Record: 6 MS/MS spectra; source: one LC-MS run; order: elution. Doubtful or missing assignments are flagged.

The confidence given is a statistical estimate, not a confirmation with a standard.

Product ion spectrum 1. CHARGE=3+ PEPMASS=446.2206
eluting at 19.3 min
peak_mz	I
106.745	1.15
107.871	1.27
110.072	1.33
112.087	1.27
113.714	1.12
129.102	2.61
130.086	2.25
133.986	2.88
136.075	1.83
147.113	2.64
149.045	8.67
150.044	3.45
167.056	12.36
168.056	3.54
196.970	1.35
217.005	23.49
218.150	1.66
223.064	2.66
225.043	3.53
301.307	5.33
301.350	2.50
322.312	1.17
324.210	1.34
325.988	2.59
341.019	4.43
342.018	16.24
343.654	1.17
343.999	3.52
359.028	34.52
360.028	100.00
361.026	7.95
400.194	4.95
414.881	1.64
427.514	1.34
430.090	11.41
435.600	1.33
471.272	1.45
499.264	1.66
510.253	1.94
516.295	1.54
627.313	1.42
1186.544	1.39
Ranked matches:
1. RDQVQAEYEAK (prob. 0.90)
PTMs: none
Precursor mass error: -1.4 ppm
Fragment ions: 147.113 = y1 | 218.150 = y2 | 510.253 = y4 | 400.194 = b3 | 499.264 = b4 | 627.313 = b5 | 129.102 = y1-H2O | 130.086 = y1-NH3 | 471.272 = a4 | 112.087 = Imm-R-NH3 | 136.075 = Imm-Y

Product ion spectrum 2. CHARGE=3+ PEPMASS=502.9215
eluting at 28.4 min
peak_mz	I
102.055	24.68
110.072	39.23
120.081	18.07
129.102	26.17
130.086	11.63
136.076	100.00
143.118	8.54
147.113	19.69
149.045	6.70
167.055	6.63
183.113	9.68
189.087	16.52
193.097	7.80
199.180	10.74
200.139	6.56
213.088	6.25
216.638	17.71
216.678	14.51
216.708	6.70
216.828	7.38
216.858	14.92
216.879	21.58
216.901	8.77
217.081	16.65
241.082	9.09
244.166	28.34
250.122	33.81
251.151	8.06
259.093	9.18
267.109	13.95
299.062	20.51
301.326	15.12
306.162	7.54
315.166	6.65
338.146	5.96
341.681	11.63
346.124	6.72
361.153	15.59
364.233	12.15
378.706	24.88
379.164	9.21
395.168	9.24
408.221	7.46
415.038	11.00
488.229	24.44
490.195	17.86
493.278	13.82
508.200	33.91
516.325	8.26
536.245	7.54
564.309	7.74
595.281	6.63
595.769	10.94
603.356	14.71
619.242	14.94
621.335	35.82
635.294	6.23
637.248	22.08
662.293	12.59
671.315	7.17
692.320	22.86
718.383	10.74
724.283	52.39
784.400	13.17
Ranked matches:
1. RMAEFGPDSGGRVK (prob. 0.90)
PTMs: none
Precursor mass error: +1.2 ppm
Fragment ions: 147.113 = y1 | 516.325 = y5 | 603.356 = y6 | 718.383 = y7 | 408.221 = y8²⁺ | 488.229 = b4 | 635.294 = b5 | 692.320 = b6 | 129.102 = y1-H2O | 130.086 = y1-NH3 | 338.146 = b6-NH3²⁺ | 102.055 = Imm-E | 120.081 = Imm-F
Another precursor seems to contribute: IIHEAGYSEEECK (3+, m/z 503.23): 250.122 = y2 | 364.233 = b3 | 379.164 = y3 | 493.278 = b4 | 564.309 = b5 | 621.335 = b6 | 637.248 = y5 | 724.283 = y6 | 784.400 = b7

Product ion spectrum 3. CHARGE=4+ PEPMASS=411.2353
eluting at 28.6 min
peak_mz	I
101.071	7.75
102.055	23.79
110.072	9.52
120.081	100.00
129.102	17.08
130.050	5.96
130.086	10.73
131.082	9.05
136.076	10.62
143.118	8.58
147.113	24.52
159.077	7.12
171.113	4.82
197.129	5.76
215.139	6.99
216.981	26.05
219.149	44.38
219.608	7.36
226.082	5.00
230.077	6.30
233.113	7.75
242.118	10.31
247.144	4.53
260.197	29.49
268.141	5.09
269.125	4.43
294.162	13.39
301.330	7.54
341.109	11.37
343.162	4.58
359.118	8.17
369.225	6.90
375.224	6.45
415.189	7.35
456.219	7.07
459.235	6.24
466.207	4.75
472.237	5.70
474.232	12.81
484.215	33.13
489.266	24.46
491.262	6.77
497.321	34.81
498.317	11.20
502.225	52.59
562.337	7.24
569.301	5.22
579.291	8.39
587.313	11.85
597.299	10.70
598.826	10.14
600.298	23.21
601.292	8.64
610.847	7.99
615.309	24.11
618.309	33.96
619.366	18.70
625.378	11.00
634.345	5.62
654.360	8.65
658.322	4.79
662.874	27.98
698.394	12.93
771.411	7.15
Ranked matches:
1. FVASNQRTIQPPRK (prob. 0.99)
PTMs: none
Precursor mass error: +0.6 ppm
Fragment ions: 147.113 = y1 | 497.321 = y4 | 625.378 = y5 | 562.337 = y9²⁺ | 375.224 = y9³⁺ | 619.366 = y10²⁺ | 662.874 = y11²⁺ | 698.394 = y12²⁺ | 247.144 = b2 | 129.102 = y1-H2O | 130.086 = y1-NH3 | 610.847 = y10-NH3²⁺ | 654.360 = y11-NH3²⁺ | 502.225 = b5-NH3 | 219.149 = a2 | 131.082 = internal AS-CO | 143.118 = internal VA-CO | 159.077 = internal AS | 171.113 = internal VA | 197.129 = internal TI-H2O | 215.139 = internal TI | 101.071 = Imm-Q | 120.081 = Imm-F

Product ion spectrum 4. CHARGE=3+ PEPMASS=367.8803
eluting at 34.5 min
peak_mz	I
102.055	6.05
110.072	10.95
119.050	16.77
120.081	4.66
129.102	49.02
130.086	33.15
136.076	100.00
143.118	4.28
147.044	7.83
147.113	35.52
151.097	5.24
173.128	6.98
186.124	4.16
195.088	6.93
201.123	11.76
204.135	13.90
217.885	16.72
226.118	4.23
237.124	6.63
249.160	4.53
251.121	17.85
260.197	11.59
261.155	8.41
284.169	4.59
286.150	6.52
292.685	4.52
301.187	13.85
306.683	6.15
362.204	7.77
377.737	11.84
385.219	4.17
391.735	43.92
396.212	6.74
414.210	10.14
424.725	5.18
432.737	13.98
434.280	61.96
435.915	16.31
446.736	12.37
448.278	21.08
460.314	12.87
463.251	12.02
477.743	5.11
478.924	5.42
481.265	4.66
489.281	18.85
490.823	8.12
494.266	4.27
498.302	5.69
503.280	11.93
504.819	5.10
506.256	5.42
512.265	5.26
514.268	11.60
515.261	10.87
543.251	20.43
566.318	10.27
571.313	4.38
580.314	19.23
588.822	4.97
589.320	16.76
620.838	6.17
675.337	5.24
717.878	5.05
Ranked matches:
1. REQEVSILK (prob. 0.55)
2. REQEVTVLK (prob. 0.40)
Fragment ions for the leading candidate: 147.113 = y1 | 260.197 = y2 | 460.314 = y4 | 286.150 = b2 | 414.210 = b3 | 543.251 = b4 | 129.102 = y1-H2O | 130.086 = y1-NH3 | 362.204 = parent-NH3³⁺ | 102.055 = Imm-E

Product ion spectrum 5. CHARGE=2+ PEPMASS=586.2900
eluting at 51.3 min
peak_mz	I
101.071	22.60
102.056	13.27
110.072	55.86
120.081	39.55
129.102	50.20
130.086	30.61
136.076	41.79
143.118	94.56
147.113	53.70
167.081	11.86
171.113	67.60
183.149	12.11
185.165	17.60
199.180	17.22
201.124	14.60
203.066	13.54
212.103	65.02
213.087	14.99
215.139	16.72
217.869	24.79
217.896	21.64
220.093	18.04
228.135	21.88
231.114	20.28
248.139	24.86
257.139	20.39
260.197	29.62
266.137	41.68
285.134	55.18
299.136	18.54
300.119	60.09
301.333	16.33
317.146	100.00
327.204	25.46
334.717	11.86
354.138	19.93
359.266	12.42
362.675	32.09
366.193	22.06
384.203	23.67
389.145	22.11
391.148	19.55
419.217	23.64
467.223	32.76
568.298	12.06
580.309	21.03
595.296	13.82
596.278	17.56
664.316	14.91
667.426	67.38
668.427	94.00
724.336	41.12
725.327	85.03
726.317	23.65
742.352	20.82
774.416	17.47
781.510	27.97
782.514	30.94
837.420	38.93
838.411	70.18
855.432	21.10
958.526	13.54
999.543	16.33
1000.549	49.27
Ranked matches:
1. QFISHELPNS (prob. 0.90)
PTMs: none
Precursor mass error: -1.3 ppm
Fragment ions: 220.093 = y2 | 317.146 = y3 | 742.352 = b6 | 855.432 = b7 | 203.066 = y2-NH3 | 299.136 = y3-H2O | 300.119 = y3-NH3 | 595.296 = b5-H2O | 596.278 = b5-NH3 | 724.336 = b6-H2O | 725.327 = b6-NH3 | 362.675 = b6-H2O²⁺ | 837.420 = b7-H2O | 838.411 = b7-NH3 | 419.217 = b7-H2O²⁺ | 101.071 = a1 | 248.139 = a2 | 354.138 = internal SHE | 467.223 = internal ISHE | 102.056 = Imm-E | 110.072 = Imm-H | 120.081 = Imm-F

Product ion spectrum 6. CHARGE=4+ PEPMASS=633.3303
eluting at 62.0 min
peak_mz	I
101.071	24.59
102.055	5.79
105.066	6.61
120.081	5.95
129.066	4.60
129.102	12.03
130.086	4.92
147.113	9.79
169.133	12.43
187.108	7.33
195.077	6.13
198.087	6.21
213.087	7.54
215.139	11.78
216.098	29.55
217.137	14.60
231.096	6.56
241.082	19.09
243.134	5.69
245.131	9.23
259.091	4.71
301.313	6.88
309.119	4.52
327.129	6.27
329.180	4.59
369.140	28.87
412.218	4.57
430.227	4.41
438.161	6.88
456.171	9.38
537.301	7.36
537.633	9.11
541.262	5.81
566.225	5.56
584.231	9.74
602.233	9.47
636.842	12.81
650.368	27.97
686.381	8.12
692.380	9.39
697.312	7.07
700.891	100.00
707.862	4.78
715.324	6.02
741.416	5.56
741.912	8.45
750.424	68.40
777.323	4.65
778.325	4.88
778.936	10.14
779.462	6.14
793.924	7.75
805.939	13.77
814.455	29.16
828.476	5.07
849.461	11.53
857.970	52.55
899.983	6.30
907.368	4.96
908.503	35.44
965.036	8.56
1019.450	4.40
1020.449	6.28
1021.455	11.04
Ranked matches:
1. EEQSQITSQVTGQIGWRREGIK (prob. 0.90)
PTMs: none
Precursor mass error: -0.6 ppm
Fragment ions: 147.113 = y1 | 650.368 = y11²⁺ | 700.891 = y12²⁺ | 750.424 = y13²⁺ | 814.455 = y14²⁺ | 857.970 = y15²⁺ | 908.503 = y16²⁺ | 965.036 = y17²⁺ | 686.381 = y18³⁺ | 259.091 = b2 | 715.324 = b6 | 129.102 = y1-H2O | 130.086 = y1-NH3 | 692.380 = y12-NH3²⁺ | 741.416 = y13-H2O²⁺ | 741.912 = y13-NH3²⁺ | 805.939 = y14-NH3²⁺ | 849.461 = y15-NH3²⁺ | 899.983 = y16-NH3²⁺ | 241.082 = b2-H2O | 369.140 = b3-H2O | 456.171 = b4-H2O | 584.231 = b5-H2O | 697.312 = b6-H2O | 102.055 = a1 | 231.096 = a2 | 198.087 = internal QS-H2O | 215.139 = internal IT | 216.098 = internal QS | 329.180 = internal SQI | 430.227 = internal SQIT | 101.071 = Imm-Q

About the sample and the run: The sample is from Mus musculus. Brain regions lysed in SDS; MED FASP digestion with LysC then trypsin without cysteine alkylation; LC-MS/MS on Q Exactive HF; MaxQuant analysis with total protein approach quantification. Recorded for this sample: strain: C57BL/10J; extract: SDS lysate, MED FASP LysC and trypsin digest. The digestion used trypsin. These are HCD spectra acquired on Q Exactive HF.